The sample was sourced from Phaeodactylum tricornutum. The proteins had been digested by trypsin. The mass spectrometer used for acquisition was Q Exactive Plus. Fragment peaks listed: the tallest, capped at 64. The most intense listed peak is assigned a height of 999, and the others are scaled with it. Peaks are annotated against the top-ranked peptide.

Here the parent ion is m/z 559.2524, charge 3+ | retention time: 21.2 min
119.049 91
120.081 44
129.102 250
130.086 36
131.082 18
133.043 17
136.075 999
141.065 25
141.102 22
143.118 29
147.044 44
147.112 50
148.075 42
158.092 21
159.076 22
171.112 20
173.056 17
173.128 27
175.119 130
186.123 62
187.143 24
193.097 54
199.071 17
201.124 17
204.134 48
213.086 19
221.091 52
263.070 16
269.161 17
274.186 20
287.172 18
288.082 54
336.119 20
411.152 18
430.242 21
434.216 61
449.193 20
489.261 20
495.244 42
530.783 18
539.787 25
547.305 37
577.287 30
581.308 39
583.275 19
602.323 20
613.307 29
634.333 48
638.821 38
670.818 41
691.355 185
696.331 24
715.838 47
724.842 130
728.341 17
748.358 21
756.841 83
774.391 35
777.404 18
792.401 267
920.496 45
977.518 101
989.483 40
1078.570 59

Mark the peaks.
131.082: int. TG-CO; 133.043: imm(C(cam)); 136.075: imm(Y); 141.065: int. TG-H2O; 158.092: y1-NH3; 159.076: int. TG; 173.056: int. GD; 173.128: int. SL-CO; 175.119: y1; 186.123: int. GK; 193.097: a2; 201.124: int. SL; 221.091: b2; 263.070: int. DM(+15.99); 269.161: int. TGK-H2O; 274.186: y2; 287.172: int. TGK; 288.082: int. GDD; 336.119: b3; 434.216: y3; 489.261: y9++; 530.783: y10-H2O++; 539.787: y10++; 547.305: y4; 581.308: y11-CH4SO++; 613.307: y11++; 634.333: y5; 638.821: y12-CH4SO++; 670.818: y12++; 691.355: y6; 724.842: y14-CH4SO++; 756.841: y14++; 774.391: y7-H2O; 792.401: y7; 920.496: y8; 977.518: y9; 1078.570: y10

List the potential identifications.
YGDDM(+15.99)TGKTGSLC(+57.02)VR - 99%

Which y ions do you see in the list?
y1, y2, y3, y4, y5, y6, y7, y8, y9, y10, y11, y12 and y14.

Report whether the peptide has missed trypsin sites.
n = 1; after K8.